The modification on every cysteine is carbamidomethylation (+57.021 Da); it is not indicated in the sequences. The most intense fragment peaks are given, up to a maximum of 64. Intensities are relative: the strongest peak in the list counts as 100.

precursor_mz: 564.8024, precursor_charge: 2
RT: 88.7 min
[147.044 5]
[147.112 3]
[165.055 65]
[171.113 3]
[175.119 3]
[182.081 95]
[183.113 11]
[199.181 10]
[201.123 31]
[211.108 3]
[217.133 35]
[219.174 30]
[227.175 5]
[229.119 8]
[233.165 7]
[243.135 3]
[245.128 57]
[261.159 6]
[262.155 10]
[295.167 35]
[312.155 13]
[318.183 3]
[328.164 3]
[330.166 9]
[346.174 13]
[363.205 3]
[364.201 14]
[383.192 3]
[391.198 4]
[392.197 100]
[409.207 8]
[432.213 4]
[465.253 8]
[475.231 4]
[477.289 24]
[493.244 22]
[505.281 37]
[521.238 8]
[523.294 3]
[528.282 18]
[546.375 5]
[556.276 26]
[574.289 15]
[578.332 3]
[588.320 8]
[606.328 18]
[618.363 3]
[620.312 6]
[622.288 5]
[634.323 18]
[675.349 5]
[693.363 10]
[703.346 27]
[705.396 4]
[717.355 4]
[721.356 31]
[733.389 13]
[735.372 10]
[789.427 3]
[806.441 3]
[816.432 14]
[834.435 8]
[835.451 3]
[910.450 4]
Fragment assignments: 182.08 y1 +Y, 295.17 y2 +I, 229.12 b2 +EV, 330.17 b3 +T, 574.29 b5 +PF, 721.36 b6 +F, 834.44 b7 +I, 211.11 b2-H2O, 312.16 b3-H2O, 409.21 b4-H2O, 556.28 b5-H2O, 703.35 b6-H2O, 816.43 b7-H2O, 201.12 a2, 693.36 a6, 806.44 a7, 328.16 int(TPF-H2O), 346.17 int(TPF), 392.20 int(PFF), 493.24 int(TPFF), 505.28 int(PFFI), 618.36 int(PFFII)
Possible identities:
1. EVTPFFIIY - 99%
PTMs: none
Formula: C58H81N9O14
Precursor mass error: -0.0 ppm
Intensity explained: 53%
Bonds covered: 6 of 8
Termini: one end was not made by the enzyme

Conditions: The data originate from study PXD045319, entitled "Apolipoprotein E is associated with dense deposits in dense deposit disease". Organism of origin: Homo sapiens. Sample conditions: material: laser-microdissected glomeruli (FFPE kidney biopsy); clinical group: dense deposit disease. Cleavage enzyme: trypsin.